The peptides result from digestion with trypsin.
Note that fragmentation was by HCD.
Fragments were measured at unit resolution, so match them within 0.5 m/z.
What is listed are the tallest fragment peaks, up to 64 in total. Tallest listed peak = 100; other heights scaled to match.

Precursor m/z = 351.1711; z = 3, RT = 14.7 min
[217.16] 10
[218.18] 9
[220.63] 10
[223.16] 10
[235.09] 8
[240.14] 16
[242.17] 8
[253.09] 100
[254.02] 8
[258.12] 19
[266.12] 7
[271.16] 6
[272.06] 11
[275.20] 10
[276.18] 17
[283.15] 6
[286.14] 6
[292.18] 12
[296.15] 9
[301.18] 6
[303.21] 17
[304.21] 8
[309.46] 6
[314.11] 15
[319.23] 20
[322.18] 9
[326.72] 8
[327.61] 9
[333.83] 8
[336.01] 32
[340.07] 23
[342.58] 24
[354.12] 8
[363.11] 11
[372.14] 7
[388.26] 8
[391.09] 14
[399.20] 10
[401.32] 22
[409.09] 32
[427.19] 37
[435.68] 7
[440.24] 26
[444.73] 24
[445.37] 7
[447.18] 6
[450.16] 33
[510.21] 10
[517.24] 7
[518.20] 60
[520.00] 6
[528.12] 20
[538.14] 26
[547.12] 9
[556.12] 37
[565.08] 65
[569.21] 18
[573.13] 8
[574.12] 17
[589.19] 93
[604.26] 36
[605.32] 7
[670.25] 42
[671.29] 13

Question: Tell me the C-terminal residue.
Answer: The residue is arginine (R).

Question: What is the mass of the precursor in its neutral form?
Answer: 1050.491 Da, where the mass equals 3 times (m/z − 1.00728).

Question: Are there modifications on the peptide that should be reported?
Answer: No reportable modification.

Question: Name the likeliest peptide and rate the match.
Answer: YSMTEHKR
Confidence: high
Not ruled out: none

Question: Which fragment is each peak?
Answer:
y2 303.21
y3 440.24
y4 569.21
y5 670.25
y5^2 336.01
y6^2 401.32
y7^2 444.73
b4^2 242.17
y2-NH3 286.14
a3 354.12
y5 13C 671.29

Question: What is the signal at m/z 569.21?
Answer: Ion y4 is the peak at m/z 569.21: the last 4 residues (EHKR), charge 1+.

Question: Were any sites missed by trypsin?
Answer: Cleavage did not occur after K7; the total is 1.

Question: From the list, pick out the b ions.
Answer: b4.

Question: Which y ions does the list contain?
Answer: y2, y3, y4, y5, y6 and y7.